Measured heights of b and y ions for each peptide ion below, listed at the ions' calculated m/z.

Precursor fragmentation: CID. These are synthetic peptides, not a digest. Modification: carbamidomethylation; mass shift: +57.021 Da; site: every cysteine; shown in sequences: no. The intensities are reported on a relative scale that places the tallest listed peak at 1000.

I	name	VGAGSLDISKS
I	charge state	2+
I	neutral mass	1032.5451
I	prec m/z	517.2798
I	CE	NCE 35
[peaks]
157.097 / 78 b2
228.134 / 156 b3
234.145 / 109 y2
285.156 / 78 b4
321.177 / 234 y3
331.690 / 31 y6 2+
372.188 / 109 b5
375.206 / 62 y7 2+
403.716 / 109 y8 2+
434.261 / 250 y4
439.235 / 250 y9 2+
464.759 / 1000 b10 2+
467.746 / 328 y10 2+
485.272 / 234 b6
549.288 / 359 y5
600.299 / 188 b7
662.372 / 344 y6
713.383 / 344 b8
749.404 / 266 y7
800.415 / 359 b9
806.425 / 562 y8
877.463 / 375 y9
928.510 / 125 b10
934.484 / 375 y10

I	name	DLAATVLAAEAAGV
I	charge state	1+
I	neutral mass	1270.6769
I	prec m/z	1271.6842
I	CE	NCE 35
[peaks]
571.309 / 10 b6
684.393 / 40 b7
701.383 / 20 y8
755.430 / 60 b8
826.467 / 120 b9
955.509 / 280 b10
1026.547 / 570 b11
1097.584 / 1000 b12
1154.605 / 580 b13
1156.657 / 20 y13

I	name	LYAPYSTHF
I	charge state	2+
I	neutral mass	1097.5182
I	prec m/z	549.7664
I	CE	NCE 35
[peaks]
166.086 / 10 y1
277.155 / 550 b2
303.145 / 20 y2
348.192 / 430 b3
376.174 / 60 y6 2+
404.193 / 10 y3
411.693 / 330 y7 2+
467.227 / 120 b8 2+
491.225 / 20 y4
608.308 / 20 b5
654.288 / 30 y5
751.341 / 1000 y6
822.378 / 820 y7
933.446 / 20 b8
985.441 / 20 y8

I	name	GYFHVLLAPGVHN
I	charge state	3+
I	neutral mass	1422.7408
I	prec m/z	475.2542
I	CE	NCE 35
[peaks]
221.092 / 20 b2
262.135 / 470 y5 2+
297.653 / 90 y6 2+
354.195 / 30 y7 2+
359.190 / 50 b6 2+
369.188 / 20 y3
415.732 / 150 b7 2+
426.210 / 90 y4
451.250 / 1000 b8 2+
460.272 / 20 y9 2+
499.777 / 50 b9 2+
523.262 / 570 y5
528.287 / 20 b10 2+
577.821 / 20 b11 2+
594.299 / 60 y6
602.335 / 30 y11 2+
646.351 / 40 b12 2+
683.867 / 80 y12 2+
707.383 / 30 y7
717.372 / 30 b6
830.456 / 50 b7
901.493 / 220 b8

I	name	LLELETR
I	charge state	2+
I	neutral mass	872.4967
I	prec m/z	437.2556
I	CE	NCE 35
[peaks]
175.119 / 10 y1
227.175 / 380 b2
276.167 / 70 y2
324.172 / 20 y5 2+
356.218 / 120 b3
405.209 / 110 y3
469.302 / 50 b4
518.293 / 220 y4
598.345 / 30 b5
647.336 / 1000 y5
760.420 / 40 y6

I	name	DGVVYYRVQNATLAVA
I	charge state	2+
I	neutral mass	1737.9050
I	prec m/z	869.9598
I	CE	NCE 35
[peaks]
474.292 / 20 y5
633.317 / 20 b11 2+
659.372 / 20 y7
683.841 / 30 b12 2+
684.867 / 30 y12 2+
697.319 / 10 b6
740.383 / 90 b13 2+
775.902 / 680 b14 2+
787.431 / 20 y8
812.446 / 30 y15 2+
825.436 / 1000 b15 2+
853.420 / 70 b7
952.489 / 20 b8
1042.600 / 10 y10
1080.547 / 70 b9
1194.590 / 30 b10
1205.664 / 10 y11
1265.627 / 50 b11
1366.675 / 30 b12
1368.727 / 10 y12
1479.759 / 30 b13

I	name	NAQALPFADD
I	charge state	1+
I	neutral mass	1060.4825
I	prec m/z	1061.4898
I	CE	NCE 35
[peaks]
385.183 / 20 b4
467.177 / 10 y4
498.267 / 100 b5
564.230 / 1000 y5
595.320 / 10 b6
677.314 / 170 y6
742.388 / 60 b7
748.351 / 50 y7
813.425 / 170 b8
876.410 / 80 y8
928.452 / 140 b9
947.447 / 10 y9

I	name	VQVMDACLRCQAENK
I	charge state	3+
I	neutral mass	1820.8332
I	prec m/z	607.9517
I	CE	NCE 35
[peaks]
228.134 / 80 b2
327.203 / 30 b3
589.294 / 20 y5
625.292 / 40 y10 2+
682.806 / 60 y11 2+
748.326 / 300 y12 2+
749.325 / 20 y6
797.860 / 1000 y13 2+
861.890 / 40 y14 2+